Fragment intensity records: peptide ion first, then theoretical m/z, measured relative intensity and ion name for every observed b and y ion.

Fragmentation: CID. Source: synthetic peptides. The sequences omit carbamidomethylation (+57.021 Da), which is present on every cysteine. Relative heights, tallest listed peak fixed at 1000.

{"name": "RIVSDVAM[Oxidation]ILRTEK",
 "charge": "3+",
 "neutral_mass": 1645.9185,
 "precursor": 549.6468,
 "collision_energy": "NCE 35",
 "msms": [[185.1341, 8, "b3(2+)"], [189.1052, 4, "y3(2+)"], [267.1557, 10, "y4(2+)"], [270.1924, 13, "b2"], [276.1554, 16, "y2"], [286.1635, 5, "b5(2+)"], [323.6978, 18, "y5(2+)"], [335.6978, 34, "b6(2+)"], [369.2609, 27, "b3"], [371.2163, 101, "b7(2+)"], [377.2031, 54, "y3"], [380.2398, 69, "y6(2+)"], [444.7340, 142, "b8(2+)"], [453.7575, 192, "y7(2+)"], [456.2929, 31, "b4"], [489.2761, 161, "y8(2+)"], [533.3042, 184, "y4"], [538.8102, 354, "y9(2+)"], [571.3198, 716, "b5"], [596.3237, 20, "y10(2+)"], [635.8687, 183, "b11(2+)"], [646.3882, 358, "y5"], [670.3882, 449, "b6"], [686.3925, 104, "b12(2+)"], [689.3740, 51, "y12(2+)"], [741.4254, 477, "b7"], [745.9160, 88, "y13(2+)"], [750.9138, 1000, "b13(2+)"], [759.4723, 440, "y6"], [888.4608, 169, "b8"], [906.5077, 98, "y7"], [977.5448, 31, "y8"], [1001.5448, 26, "b9"], [1076.6133, 3, "y9"], [1114.6289, 6, "b10"], [1191.6401, 1, "y10"], [1278.6722, 3, "y11"]]}

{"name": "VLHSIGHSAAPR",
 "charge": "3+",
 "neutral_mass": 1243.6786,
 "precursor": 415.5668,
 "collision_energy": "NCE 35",
 "msms": [[136.5895, 1, "y2(2+)"], [172.1080, 1, "y3(2+)"], [175.1190, 20, "y1"], [213.1598, 189, "b2"], [219.1290, 2, "b4(2+)"], [251.1426, 55, "y5(2+)"], [272.1717, 53, "y2"], [275.6710, 6, "b5(2+)"], [304.1818, 1, "b6(2+)"], [319.6721, 42, "y6(2+)"], [343.2088, 98, "y3"], [348.1828, 111, "y7(2+)"], [350.2187, 346, "b3"], [372.7112, 287, "b7(2+)"], [414.2459, 1, "y4"], [416.2272, 1, "b8(2+)"], [437.2507, 35, "b4"], [448.2408, 460, "y9(2+)"], [451.7458, 46, "b9(2+)"], [487.2643, 16, "b10(2+)"], [501.2780, 492, "y5"], [516.7703, 1000, "y10(2+)"], [550.3348, 18, "b5"], [573.3123, 122, "y11(2+)"], [607.3562, 35, "b6"], [638.3369, 9, "y6"], [695.3583, 48, "y7"], [744.4152, 18, "b7"], [808.4424, 32, "y8"], [831.4471, 1, "b8"], [895.4744, 9, "y9"], [973.5214, 1, "b10"]]}

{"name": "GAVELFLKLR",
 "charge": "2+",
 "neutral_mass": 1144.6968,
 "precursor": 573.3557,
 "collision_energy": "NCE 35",
 "msms": [[175.1190, 55, "y1"], [228.1343, 91, "b3"], [288.2030, 253, "y2"], [338.7289, 50, "y5(2+)"], [357.1768, 146, "b4"], [395.2709, 140, "y6(2+)"], [416.2980, 353, "y3"], [429.7578, 22, "b8(2+)"], [459.7922, 331, "y7(2+)"], [470.2609, 110, "b5"], [486.2999, 27, "b9(2+)"], [509.3264, 764, "y8(2+)"], [529.3820, 490, "y4"], [544.8450, 150, "y9(2+)"], [617.3293, 134, "b6"], [676.4504, 1000, "y5"], [730.4134, 162, "b7"], [789.5345, 669, "y6"], [858.5084, 25, "b8"], [918.5771, 467, "y7"], [971.5924, 146, "b9"], [1017.6455, 54, "y8"], [1088.6826, 1, "y9"]]}

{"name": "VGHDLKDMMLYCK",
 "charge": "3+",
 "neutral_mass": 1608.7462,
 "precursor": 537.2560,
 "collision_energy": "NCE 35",
 "msms": [[157.0972, 5, "b2"], [205.0951, 4, "b4(2+)"], [292.1490, 48, "y4(2+)"], [294.1561, 126, "b3"], [307.1435, 109, "y2"], [325.6847, 149, "b6(2+)"], [357.6693, 68, "y5(2+)"], [383.1981, 267, "b7(2+)"], [409.1830, 464, "b4"], [423.1895, 88, "y6(2+)"], [448.7184, 266, "b8(2+)"], [470.2068, 661, "y3"], [514.2386, 586, "b9(2+)"], [522.2671, 315, "b5"], [544.7505, 63, "y8(2+)"], [570.7806, 426, "b10(2+)"], [583.2908, 855, "y4"], [601.2925, 1000, "y9(2+)"], [650.3621, 184, "b6"], [652.3123, 129, "b11(2+)"], [658.8060, 649, "y10(2+)"], [714.3314, 503, "y5"], [727.3354, 390, "y11(2+)"], [732.3276, 129, "b12(2+)"], [755.8462, 578, "y12(2+)"], [765.3890, 86, "b7"], [845.3718, 217, "y6"], [896.4294, 96, "b8"], [960.3987, 233, "y7"], [1027.4700, 42, "b9"], [1088.4938, 5, "y8"], [1140.5540, 13, "b10"], [1201.5778, 6, "y9"], [1303.6173, 4, "b11"], [1316.6047, 11, "y10"]]}

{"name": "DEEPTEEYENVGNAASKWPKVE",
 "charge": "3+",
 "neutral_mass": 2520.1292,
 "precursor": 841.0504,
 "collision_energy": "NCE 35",
 "msms": [[245.0768, 19, "b2"], [247.1288, 1, "y2"], [374.1194, 80, "b3"], [375.2238, 12, "y3"], [437.2451, 3, "y7(2+)"], [471.1722, 3, "b4"], [472.2766, 16, "y4"], [508.2822, 4, "y9(2+)"], [565.3036, 8, "y10(2+)"], [572.2198, 5, "b5"], [593.8144, 31, "y11(2+)"], [643.3486, 8, "y12(2+)"], [658.3559, 14, "y5"], [700.3701, 26, "y13(2+)"], [701.2625, 17, "b6"], [786.4509, 15, "y6"], [830.3051, 18, "b7"], [846.4230, 29, "y15(2+)"], [873.4828, 7, "y7"], [910.9443, 99, "y16(2+)"], [932.3976, 5, "b17(2+)"], [944.5200, 5, "y8"], [975.4656, 38, "y17(2+)"], [993.3683, 7, "b8"], [1015.5571, 8, "y9"], [1025.4373, 20, "b18(2+)"], [1025.9895, 20, "y18(2+)"], [1074.5159, 1000, "y19(2+)"], [1122.4110, 8, "b9"], [1129.6000, 20, "y10"], [1138.0111, 9, "b20(2+)"], [1139.0371, 269, "y20(2+)"], [1186.6215, 4, "y11"], [1187.5453, 14, "b21(2+)"], [1203.5585, 5, "y21(2+)"], [1236.4539, 1, "b10"], [1285.6899, 1, "y12"], [1335.5223, 4, "b11"], [1392.5437, 1, "b12"], [1399.7328, 1, "y13"], [1506.5867, 1, "b13"], [1577.6238, 1, "b14"], [1735.6930, 1, "b16"]]}

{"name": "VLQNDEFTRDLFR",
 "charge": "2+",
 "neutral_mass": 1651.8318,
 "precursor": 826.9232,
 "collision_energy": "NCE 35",
 "msms": [[322.1874, 54, "y2"], [341.2183, 43, "b3"], [404.2272, 4, "y6(2+)"], [435.2714, 728, "y3"], [455.2613, 14, "b4"], [477.7614, 94, "y7(2+)"], [542.2827, 842, "y8(2+)"], [550.2984, 175, "y4"], [552.2776, 26, "b9(2+)"], [570.2882, 59, "b5"], [599.7962, 88, "y9(2+)"], [609.7911, 35, "b10(2+)"], [656.8177, 53, "y10(2+)"], [666.3331, 9, "b11(2+)"], [699.3308, 19, "b6"], [706.3995, 14, "y5"], [720.8469, 85, "y11(2+)"], [739.8674, 11, "b12(2+)"], [777.3890, 64, "y12(2+)"], [807.4471, 15, "y6"], [846.3992, 5, "b7"], [947.4469, 14, "b8"], [954.5156, 83, "y7"], [1083.5582, 114, "y8"], [1103.5480, 92, "b9"], [1198.5851, 10, "y9"], [1218.5750, 1000, "b10"], [1312.6281, 10, "y10"], [1331.6591, 80, "b11"], [1440.6866, 1, "y11"], [1478.7274, 220, "b12"]]}